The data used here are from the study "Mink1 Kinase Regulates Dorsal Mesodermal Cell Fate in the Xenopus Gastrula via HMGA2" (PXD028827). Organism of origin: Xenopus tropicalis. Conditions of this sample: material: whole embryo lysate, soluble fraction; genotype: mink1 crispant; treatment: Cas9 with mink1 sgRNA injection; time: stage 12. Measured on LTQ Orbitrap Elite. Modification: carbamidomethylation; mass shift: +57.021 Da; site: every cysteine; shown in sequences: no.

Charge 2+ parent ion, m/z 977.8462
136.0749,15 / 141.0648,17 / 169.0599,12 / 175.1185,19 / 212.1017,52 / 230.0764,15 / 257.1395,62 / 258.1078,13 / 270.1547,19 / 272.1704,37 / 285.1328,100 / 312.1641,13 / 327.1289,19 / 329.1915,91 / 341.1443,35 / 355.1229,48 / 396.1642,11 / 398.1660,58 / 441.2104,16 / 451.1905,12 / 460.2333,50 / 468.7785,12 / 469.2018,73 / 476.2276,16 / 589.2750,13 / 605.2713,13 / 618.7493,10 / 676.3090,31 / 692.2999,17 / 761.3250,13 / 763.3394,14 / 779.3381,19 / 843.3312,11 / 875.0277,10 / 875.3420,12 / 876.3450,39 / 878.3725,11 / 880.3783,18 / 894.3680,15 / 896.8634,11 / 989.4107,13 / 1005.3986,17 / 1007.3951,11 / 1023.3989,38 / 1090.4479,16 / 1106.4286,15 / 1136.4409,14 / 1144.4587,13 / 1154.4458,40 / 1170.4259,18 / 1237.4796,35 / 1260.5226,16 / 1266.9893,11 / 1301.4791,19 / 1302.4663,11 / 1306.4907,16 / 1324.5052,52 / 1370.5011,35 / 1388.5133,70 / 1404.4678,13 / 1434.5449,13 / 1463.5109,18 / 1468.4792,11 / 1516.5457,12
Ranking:
1) AS(ph)AEGASM(ox)MEDSSEM(ox)GPR (prob. 0.75)
2) AS(ph)AEGASMM(ox)EDSSEM(ox)GPR (prob. 0.20)
Observed mass: 1953.678 Da
Peak assignments under the best match:
ion	m/z
b2-H3PO4	141.0648
y1	175.1185
b3-H3PO4	212.1017
internal AEG	258.1078
y2	272.1704
y3-NH3	312.1641
y3	329.1915
b4-H3PO4	341.1443
b5-H3PO4	398.1660
b6-H3PO4	469.2018
y4	476.2276
y5	605.2713
y6	692.2999
y7-H2O	761.3250
y7	779.3381
y8-H2O	876.3450
y8	894.3680
y9-H2O	1005.3986
y9	1023.3989
y10-CH4SO	1090.4479
y10-H2O	1136.4409
y10	1154.4458
y11-CH4SO	1237.4796
y11	1301.4791
y11 isotope	1302.4663
y12-CH4SO	1324.5052
y12-H2O	1370.5011
y12	1388.5133
y14	1516.5457